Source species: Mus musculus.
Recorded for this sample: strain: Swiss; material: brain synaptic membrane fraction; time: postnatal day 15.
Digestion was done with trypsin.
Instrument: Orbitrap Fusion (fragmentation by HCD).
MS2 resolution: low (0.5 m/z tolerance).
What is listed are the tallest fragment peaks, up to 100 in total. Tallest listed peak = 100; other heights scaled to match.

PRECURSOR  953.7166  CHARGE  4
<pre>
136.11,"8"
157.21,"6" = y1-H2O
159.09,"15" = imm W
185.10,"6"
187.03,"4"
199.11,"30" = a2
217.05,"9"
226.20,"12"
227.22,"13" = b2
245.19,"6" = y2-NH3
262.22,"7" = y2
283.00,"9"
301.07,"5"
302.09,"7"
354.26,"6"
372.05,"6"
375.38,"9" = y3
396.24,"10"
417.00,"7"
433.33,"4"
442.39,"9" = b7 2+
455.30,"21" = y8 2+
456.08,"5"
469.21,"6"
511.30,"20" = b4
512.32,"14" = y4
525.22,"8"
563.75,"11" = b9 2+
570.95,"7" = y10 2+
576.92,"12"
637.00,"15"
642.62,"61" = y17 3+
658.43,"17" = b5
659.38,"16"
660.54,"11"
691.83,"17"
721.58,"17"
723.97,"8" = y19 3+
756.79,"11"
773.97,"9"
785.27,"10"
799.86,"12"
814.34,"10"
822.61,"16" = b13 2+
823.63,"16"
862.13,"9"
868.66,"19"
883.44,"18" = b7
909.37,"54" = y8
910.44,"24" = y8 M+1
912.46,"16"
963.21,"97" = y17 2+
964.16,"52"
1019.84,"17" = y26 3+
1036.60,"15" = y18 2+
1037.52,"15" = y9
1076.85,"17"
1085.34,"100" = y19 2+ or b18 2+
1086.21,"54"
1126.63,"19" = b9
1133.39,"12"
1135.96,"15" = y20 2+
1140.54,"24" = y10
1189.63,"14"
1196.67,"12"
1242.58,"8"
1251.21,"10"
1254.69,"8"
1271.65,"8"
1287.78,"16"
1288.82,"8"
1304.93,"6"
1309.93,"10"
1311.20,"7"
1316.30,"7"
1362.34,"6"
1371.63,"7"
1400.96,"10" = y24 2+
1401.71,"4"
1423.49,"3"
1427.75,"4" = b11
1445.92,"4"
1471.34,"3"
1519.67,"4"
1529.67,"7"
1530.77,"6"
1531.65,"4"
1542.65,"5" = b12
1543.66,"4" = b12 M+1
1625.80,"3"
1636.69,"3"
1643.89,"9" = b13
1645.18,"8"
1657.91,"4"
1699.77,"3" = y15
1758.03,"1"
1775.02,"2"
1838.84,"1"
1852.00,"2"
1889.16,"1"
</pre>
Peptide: IIQRFPQQDWDDTPFPQGIELFCQPGGWHLSR (99%)
Mods: none; Calculated monoisotopic mass: 3810.8365 Da; Explained intensity: 53%; Bonds covered: 19 of 31; Stretches of unproven order: Q3-R4, W10-D11, P16-Q17, G18-F22, P25-W28, S31-R32